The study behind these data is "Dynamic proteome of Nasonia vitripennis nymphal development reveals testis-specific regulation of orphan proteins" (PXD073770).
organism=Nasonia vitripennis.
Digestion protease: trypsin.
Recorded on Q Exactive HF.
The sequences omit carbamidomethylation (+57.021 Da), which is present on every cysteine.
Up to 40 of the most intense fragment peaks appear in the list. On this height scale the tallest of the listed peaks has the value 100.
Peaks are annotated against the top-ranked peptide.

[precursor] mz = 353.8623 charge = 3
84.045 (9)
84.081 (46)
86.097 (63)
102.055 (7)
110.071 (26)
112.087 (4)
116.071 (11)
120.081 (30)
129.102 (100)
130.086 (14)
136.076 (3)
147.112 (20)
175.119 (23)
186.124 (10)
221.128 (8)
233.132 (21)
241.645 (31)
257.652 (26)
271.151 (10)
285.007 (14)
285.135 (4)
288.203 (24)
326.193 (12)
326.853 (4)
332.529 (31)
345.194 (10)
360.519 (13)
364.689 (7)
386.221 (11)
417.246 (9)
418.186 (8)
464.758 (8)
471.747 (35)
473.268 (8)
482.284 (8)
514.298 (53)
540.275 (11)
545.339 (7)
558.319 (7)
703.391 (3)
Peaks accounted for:
175.12,y1 +R
288.20,y2 +I
417.25,y3 +E
514.30,y4 +P
257.65,y4++
271.15,b2 +RN
418.19,b3 +M[Oxidation]
482.28,b4-CH4SO
332.53,parent-CH4SO+++
84.05,immonium E-H2O
84.08,immonium K-NH3
86.10,immonium L/I
102.06,immonium E
112.09,immonium R-NH3
Best hit: RNM[Oxidation]KPEIR (99%)
Molecular formula: C43H78N16O13S | Intensity explained: 43% | Cleavages seen: 6 of 7 | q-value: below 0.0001 | Taxon: Nasonia vitripennis | Stretches of unproven order: R1-N2